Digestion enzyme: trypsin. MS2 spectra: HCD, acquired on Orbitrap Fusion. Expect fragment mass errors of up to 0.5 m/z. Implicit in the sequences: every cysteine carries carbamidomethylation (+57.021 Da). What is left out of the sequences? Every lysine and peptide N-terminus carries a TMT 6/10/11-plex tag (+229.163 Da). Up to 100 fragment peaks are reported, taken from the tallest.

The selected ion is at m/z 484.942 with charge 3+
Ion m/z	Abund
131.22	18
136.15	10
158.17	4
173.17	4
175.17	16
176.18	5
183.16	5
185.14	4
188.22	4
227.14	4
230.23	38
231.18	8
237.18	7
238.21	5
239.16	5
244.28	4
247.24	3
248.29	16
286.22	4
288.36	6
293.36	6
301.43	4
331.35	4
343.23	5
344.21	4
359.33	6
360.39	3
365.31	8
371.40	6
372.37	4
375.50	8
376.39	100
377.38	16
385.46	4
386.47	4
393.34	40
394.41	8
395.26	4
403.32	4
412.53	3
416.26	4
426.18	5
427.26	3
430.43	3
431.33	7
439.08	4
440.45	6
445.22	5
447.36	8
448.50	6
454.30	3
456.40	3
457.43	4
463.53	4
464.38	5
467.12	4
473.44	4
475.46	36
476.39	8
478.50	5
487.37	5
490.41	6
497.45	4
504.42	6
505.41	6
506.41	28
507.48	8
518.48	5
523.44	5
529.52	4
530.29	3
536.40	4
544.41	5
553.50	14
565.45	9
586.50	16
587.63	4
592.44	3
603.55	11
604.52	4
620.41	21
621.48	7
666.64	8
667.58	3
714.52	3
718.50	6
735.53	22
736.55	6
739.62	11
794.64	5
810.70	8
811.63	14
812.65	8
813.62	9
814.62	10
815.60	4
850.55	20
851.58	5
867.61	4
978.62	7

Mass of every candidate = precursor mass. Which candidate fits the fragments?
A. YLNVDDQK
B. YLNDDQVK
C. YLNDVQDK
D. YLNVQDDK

B - YLNDDQVK. Looking at matched b and y ions, we get 6 for A, 13 for B, 8 for C and 5 for D.

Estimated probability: 99%
Assignments: Y immonium 136.15 | a1 365.31 | y1 376.39 | y1 iso1 377.38 | b1 393.34 | b1 iso1 394.41 | y2 475.46 | y2 iso1 476.39 | b2 506.41 | b2 iso1 507.48 | y3-NH3 586.50 | y3-NH3 iso1 587.63 | a3 592.44 | y3 603.55 | y3 iso1 604.52 | b3 620.41 | b3 iso1 621.48 | b4 735.53 | b4 iso1 736.55 | b5 850.55 | b5 iso1 851.58 | b6 978.62